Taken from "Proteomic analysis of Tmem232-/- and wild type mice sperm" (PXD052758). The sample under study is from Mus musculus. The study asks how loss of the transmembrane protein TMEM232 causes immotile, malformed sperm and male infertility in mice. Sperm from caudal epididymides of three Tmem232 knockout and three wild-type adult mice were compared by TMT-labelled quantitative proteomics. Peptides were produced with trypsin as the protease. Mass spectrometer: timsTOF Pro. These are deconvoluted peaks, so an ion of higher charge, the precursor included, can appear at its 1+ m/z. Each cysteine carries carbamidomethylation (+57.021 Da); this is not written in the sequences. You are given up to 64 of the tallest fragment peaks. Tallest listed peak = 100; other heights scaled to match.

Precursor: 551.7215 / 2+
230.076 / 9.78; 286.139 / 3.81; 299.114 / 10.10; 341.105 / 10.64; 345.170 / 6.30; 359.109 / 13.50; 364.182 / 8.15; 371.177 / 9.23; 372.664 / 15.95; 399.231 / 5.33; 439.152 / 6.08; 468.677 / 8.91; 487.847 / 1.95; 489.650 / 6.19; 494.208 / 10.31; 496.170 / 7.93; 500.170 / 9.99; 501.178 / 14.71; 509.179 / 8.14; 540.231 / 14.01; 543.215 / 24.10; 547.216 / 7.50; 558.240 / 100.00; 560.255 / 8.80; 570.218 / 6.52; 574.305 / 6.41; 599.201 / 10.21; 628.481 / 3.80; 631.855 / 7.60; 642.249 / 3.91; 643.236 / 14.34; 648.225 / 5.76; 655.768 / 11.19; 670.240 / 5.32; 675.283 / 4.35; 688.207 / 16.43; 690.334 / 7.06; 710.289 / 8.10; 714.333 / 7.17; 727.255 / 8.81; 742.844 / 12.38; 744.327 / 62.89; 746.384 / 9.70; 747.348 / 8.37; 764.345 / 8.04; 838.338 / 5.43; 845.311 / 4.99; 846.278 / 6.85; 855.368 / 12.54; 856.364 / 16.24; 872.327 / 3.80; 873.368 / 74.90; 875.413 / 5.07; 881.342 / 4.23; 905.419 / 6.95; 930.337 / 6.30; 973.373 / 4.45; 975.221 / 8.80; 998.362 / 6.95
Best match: DNEWCGHGK
Conf.: 95%
Next best: none in contention
Modified residues: only the fixed ones | Formula: C45H63N15O16S | Monoisotopic mass: 1101.4298 Da | Share of listed intensity explained: 47% | Protein: Lysozyme-like protein 4 (Lyzl4, Q9D925) | Protein's organism: Mus musculus
Interpreted peaks:
558.240  y5
744.327  y6
372.664  y6++
873.368  y7
494.208  y8++
230.076  b2
855.368  y7-H2O
341.105  b3-H2O
688.207  b5-NH3
543.215  parent-NH3++